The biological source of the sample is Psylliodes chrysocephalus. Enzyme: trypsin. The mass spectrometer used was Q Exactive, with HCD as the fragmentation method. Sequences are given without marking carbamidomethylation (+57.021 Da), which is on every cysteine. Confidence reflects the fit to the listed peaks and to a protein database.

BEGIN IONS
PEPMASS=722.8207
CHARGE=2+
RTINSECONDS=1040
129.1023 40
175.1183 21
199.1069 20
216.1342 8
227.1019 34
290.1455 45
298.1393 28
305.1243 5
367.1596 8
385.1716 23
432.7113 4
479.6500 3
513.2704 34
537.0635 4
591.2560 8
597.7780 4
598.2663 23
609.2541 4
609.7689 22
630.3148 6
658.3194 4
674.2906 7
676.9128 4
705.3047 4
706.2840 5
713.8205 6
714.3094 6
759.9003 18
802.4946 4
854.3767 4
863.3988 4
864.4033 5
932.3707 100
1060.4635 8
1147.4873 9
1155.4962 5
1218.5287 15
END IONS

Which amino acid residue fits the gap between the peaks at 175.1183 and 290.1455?
Measured gap 115.0272 versus residue mass 115.0269: a match to aspartate (D).

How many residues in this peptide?
Length: 12 residues.

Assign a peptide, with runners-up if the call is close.
PEASKPEDWDDR - almost certain

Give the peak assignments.
mz,ion
932.3707,y7
290.1455,y2
227.1019,b2
513.2704,b5
298.1393,b3
385.1716,b4
609.7689,y10(2+)
175.1183,y1
199.1069,a2
1218.5287,y10
1147.4873,y9
367.1596,b4-H2O
216.1342,int(SK)
1060.4635,y8
591.2560,y4
674.2906,y11(2+)
714.3094,p-NH3(2+)
713.8205,p-H2O(2+)
706.2840,y5
1155.4962,b10
854.3767,b8

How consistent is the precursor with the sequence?
We calculate m/z 722.8206, so the error is +0.1 ppm.

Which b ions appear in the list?
b2, b3, b4, b5, b8 and b10.